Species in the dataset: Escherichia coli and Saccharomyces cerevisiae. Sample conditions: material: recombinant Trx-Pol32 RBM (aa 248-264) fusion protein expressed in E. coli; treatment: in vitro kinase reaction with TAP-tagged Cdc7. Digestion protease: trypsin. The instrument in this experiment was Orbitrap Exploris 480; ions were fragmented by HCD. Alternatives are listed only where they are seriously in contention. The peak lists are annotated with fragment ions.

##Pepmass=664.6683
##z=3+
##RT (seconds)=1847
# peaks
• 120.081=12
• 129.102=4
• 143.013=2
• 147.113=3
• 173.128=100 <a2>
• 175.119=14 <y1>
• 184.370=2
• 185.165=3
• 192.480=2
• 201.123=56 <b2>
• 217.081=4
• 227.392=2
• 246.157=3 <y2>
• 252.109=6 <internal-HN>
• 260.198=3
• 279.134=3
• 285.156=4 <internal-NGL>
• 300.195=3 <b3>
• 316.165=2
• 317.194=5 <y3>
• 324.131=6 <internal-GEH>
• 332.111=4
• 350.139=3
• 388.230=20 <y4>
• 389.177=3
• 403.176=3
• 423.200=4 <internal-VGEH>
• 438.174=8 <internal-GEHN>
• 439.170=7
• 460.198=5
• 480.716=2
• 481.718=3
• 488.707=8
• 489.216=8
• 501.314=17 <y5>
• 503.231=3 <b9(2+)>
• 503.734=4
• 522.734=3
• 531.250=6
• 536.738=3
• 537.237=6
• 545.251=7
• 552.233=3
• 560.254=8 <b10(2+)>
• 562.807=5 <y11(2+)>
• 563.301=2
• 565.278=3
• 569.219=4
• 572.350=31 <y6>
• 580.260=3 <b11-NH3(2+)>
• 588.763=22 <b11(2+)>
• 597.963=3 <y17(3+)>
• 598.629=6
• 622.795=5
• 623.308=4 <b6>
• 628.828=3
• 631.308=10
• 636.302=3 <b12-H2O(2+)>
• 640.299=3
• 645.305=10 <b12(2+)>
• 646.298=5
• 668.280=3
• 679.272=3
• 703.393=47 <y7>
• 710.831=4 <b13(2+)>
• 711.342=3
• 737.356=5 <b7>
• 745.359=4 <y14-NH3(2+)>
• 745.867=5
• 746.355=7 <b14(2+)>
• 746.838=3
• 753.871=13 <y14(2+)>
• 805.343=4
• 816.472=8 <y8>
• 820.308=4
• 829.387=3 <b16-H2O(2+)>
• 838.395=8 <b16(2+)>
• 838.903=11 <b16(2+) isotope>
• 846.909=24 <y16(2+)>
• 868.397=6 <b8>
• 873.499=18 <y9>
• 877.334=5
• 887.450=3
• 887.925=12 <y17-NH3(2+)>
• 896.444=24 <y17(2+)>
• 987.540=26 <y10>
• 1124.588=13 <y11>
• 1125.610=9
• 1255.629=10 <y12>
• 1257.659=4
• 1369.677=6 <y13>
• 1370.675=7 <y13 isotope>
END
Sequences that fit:
  SLVGEHNMHNGLMAIAAAR (99%)
Modifications: none
Elemental formula: C83H138N28O25S2
Monoisotopic mass: 1990.9829 Da
Mass error: +0.1 ppm
Bond coverage: 16 of 18
Protein match: UDP-N-acetylmuramate--L-alanyl-gamma-D-glutamyl-meso-2,6-diaminoheptandioate ligase (mpl, P37773)
Protein positions: 274-292
Species: Escherichia coli
Measured neutral mass: 1990.983 Da
Order not fixed by the main ion series: S1-L2, G4-E5